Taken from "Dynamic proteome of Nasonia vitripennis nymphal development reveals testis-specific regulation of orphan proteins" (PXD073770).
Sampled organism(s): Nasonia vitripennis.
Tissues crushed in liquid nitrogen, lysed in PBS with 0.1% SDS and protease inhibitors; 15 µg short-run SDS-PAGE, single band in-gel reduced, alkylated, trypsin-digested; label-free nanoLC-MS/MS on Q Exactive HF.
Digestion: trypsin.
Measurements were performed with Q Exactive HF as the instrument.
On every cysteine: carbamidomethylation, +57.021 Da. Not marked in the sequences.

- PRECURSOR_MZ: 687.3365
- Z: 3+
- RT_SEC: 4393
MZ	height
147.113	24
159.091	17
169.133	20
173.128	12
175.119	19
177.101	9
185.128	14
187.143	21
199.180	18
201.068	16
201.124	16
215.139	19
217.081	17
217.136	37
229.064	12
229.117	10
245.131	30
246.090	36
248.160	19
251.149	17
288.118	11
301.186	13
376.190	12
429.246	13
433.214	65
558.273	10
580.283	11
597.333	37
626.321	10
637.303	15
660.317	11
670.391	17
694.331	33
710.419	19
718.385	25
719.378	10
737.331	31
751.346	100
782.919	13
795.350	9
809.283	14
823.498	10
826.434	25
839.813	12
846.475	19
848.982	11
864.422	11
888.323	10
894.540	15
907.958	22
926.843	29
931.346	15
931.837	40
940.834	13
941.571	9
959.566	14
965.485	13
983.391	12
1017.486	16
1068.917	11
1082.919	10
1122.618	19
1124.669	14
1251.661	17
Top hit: MNYSEAIEYLKENNITK, firm
Monoisotopic mass: 2058.9932 Da; Mass error: -2.7 ppm; Cleavages seen: 10 of 16; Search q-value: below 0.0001; Protein: Asparagine--tRNA ligase, cytoplasmic (100117945, A0A7M7Q0Y8); Residues: 398-414; Organism: Nasonia vitripennis; Neutral mass: 2058.988 Da; Order taken from the database: M1-N2, E5-I7, E12-I15
Fragment matches: 147.113 = y1, 229.064 = b2-NH3, 246.090 = b2, 248.160 = y2, 288.118 = internal SEA, 626.321 = y10^2+, 718.385 = y6, 782.919 = y13^2+, 826.434 = y14^2+, 846.475 = y7, 907.958 = y15^2+, 959.566 = y8, 1122.618 = y9, 1251.661 = y10